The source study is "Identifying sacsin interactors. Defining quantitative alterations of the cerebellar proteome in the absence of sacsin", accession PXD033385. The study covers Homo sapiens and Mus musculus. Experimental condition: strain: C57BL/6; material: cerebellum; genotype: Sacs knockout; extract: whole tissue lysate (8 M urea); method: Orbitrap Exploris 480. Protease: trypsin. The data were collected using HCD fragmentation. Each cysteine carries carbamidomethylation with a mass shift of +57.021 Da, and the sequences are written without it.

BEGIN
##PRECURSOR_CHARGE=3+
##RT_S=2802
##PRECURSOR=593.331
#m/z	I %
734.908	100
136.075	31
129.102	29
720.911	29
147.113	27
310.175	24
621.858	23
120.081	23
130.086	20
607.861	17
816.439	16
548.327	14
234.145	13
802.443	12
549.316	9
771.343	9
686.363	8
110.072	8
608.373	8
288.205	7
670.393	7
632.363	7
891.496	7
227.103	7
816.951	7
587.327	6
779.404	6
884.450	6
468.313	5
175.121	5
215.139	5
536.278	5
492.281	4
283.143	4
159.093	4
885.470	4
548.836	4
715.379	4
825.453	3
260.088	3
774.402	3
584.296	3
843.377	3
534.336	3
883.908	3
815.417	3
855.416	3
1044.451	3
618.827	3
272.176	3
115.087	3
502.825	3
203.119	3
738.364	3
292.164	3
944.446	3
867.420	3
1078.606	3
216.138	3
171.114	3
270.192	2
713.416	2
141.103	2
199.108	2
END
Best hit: IRRIPLSVCFPEYK (99%)
Molecular formula: C82H132N22O20S
Explained intensity: 59%
Cleavages seen: 7 of 13
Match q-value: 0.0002
Organism: Mus musculus
Measured neutral mass: 1776.971 Da
Annotated peaks: [(120.081, "imm(F)"), (129.102, "y(1)-H2O+"), (130.086, "y(1)-NH3+"), (136.075, "imm(Y)"), (147.113, "y(1)+"), (199.108, "internal PE-CO"), (227.103, "internal PE"), (270.192, "b(2)+"), (292.164, "y(2)-H2O+"), (310.175, "y(2)+"), (468.313, "b(8)++"), (536.278, "y(4)+"), (548.327, "b(9)++"), (587.327, "prec-H2O+++"), (621.858, "b(10)++"), (670.393, "b(11)++"), (734.908, "b(12)++"), (816.439, "b(13)++"), (843.377, "y(6)+"), (1078.606, "b(9)-NH3+")]